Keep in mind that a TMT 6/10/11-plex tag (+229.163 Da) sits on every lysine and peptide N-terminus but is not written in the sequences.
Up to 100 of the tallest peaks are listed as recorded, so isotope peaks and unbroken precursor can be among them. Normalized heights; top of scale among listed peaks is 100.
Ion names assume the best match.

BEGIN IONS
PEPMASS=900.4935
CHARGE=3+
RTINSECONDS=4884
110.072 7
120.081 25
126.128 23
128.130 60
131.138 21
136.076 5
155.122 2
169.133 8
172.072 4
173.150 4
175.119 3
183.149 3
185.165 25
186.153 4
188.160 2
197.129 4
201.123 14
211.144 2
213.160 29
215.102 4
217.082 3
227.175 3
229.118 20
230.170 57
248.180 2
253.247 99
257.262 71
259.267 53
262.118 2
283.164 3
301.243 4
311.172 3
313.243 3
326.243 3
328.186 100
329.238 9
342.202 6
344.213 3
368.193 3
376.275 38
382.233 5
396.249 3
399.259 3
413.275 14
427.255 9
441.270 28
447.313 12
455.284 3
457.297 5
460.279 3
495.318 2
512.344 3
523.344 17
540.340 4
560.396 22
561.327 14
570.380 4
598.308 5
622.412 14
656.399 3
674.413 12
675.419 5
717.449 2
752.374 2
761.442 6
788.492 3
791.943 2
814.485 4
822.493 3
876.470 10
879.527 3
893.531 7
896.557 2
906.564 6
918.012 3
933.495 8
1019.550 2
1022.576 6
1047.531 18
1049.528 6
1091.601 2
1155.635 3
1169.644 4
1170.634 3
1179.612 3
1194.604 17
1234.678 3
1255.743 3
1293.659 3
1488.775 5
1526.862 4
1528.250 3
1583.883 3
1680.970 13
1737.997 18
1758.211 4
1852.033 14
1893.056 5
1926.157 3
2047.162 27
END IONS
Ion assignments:
376.275: y1+
523.344: y2+
622.412: y3+
906.564: y6+
329.238: b1+
460.279: b2+
561.327: b3+
674.413: b4+
761.442: b5+
876.470: b6+
933.495: b7+
1047.531: b8+
1194.604: b9+
656.399: b4-H2O+
301.243: a1+
120.081: immonium F
230.170: whole tag
126.128: tag reporter
128.130: tag reporter
131.138: tag reporter
675.419: b4+ 13C
Match: VMTISDGNFAVTDVNGNIVFK - 99%
Modified residues: only the fixed ones | Formula: C115[13C]8H197N27[15N]2O36S | Monoisotopic mass: 2698.4406 Da | Precursor mass error: +6.7 ppm | Observed mass: 2698.459 Da | Stretches of unproven order: A10-N15, G16-I18

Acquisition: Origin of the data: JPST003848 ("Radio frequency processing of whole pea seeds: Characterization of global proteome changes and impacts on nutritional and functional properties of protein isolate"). Sample origin: Lathyrus oleraceus subsp. oleraceus. Recorded for this sample: material: seed protein isolate. The proteins underwent trypsin digestion. Data were collected on Q Exactive.